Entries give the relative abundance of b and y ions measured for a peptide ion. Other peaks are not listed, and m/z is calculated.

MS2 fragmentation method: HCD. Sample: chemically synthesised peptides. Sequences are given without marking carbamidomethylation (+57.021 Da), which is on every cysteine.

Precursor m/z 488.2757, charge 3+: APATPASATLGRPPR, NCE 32
169.097 20 b(2)
175.119 1 y(1)
240.134 5 b(3)
341.182 5 b(4)
369.224 4 y(3)
434.262 1 y(8)^2+
477.778 6 y(9)^2+
513.296 8 y(10)^2+
561.823 100 y(11)^2+
612.346 26 y(12)^2+
647.865 38 y(13)^2+
696.391 5 y(14)^2+

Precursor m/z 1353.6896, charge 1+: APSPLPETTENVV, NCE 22
692.361 21 b(7)
793.409 11 b(8)
888.431 85 y(8)
894.457 11 b(9)
1023.499 30 b(10)
1098.568 59 y(10)
1137.542 23 b(11)
1185.600 40 y(11)
1236.611 100 b(12)
1282.652 6 y(12)

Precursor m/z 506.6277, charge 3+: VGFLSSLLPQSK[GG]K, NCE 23
147.113 2 y(1)
157.097 4 b(2)
304.166 5 b(3)
351.201 100 y(5)^2+
389.251 3 y(2)
407.743 7 y(6)^2+
417.250 3 b(4)
464.285 1 y(7)^2+
476.283 6 y(3)
504.282 2 b(5)
507.801 2 y(8)^2+
551.317 12 y(9)^2+
591.314 5 b(6)
604.341 5 y(4)
607.859 11 y(10)^2+
681.393 13 y(11)^2+
686.385 19 b(12)^2+
701.394 90 y(5)
704.398 30 b(7)
709.904 23 y(12)^2+
814.478 4 y(6)
817.482 8 b(8)
1101.626 1 y(9)

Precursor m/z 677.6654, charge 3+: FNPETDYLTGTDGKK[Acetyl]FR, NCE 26
262.119 23 b(2)
322.187 1 y(2)
339.208 2 y(5)^2+
475.756 2 y(8)^2+
492.293 1 y(3)
526.280 3 y(9)^2+
582.822 3 y(10)^2+
664.354 5 y(11)^2+
721.867 6 y(12)^2+
772.391 23 y(13)^2+
792.436 1 y(6)
836.912 9 y(14)^2+
885.439 100 y(15)^2+
893.484 2 y(7)
942.460 2 y(16)^2+
950.505 6 y(8)
1051.553 6 y(9)
1164.637 2 y(10)
1327.700 1 y(11)

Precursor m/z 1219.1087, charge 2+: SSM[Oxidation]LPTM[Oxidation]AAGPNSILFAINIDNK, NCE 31
261.156 55 y(2)
322.107 61 b(3)
376.183 46 y(3)
435.191 19 b(4)
489.267 21 y(4)
532.244 4 b(5)
603.310 100 y(5)
716.394 53 y(6)
780.327 6 b(7)
787.431 66 y(7)
851.364 5 b(8)
922.401 6 b(9)
934.499 59 y(8)
1002.017 38 y(19)^2+
1047.583 50 y(9)
1160.667 7 y(10)
1247.699 14 y(11)
1458.795 46 y(13)
1515.817 75 y(14)
1586.854 36 y(15)
1657.891 33 y(16)